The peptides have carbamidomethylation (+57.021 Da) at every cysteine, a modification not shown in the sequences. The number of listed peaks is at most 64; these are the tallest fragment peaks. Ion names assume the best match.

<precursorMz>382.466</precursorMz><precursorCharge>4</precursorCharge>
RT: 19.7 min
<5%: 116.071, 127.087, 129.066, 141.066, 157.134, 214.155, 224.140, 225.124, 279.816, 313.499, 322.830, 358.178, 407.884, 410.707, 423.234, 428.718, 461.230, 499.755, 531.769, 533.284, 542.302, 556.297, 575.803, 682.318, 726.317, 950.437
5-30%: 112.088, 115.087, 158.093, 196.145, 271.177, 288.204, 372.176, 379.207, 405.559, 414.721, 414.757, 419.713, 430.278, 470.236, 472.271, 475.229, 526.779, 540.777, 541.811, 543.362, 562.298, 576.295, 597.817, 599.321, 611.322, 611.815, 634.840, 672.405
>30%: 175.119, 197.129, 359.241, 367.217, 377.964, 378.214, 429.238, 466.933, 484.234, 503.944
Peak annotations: 112.088: imm R-17 | 158.093: y1-17 | 175.119: y1 | 214.155: a2 | 224.140: b2-18 | 225.124: b2-17 | 271.177: y2-17 | 288.204: y2 | 359.241: y3 | 367.217: y9(3+) | 377.964: parent-18(4+) | 378.214: parent-17(4+) | 405.559: y10(3+) | 414.757: y7(2+) | 419.713: b7-17(2+) | 429.238: y11(3+) | 430.278: y4 | 466.933: y12(3+) | 472.271: y8(2+) | 484.234: b8-17(2+) | 540.777: b9-17(2+) | 541.811: y9-17(2+) | 543.362: y5 | 575.803: b10-18(2+) | 576.295: b10-17(2+) | 599.321: y10-17(2+) | 611.322: b11-18(2+) | 611.815: b11-17(2+) | 634.840: y11-17(2+) | 672.405: y6 | 682.318: b6-17
Proposed sequence: QLADRDRELAALR (0.99)
Molecular formula: C63H111N23O21 | Calculated mass: 1525.8325 Da | Bond coverage: 12 of 12 | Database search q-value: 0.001 | Protein: Putative Outer membrane protein, OmpA/MotB family (NITINOP_3176, A0A0S4L0I5) | Location: 92-104 | Neutral mass: 1525.835 Da | Order taken from the database: none

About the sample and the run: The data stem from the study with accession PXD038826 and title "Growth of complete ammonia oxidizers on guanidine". The sample was prepared from Candidatus Nitrospira inopinata. Enzymatic digestion was performed using trypsin. The fragmentation method was HCD, and the measurements were made on Q Exactive HF.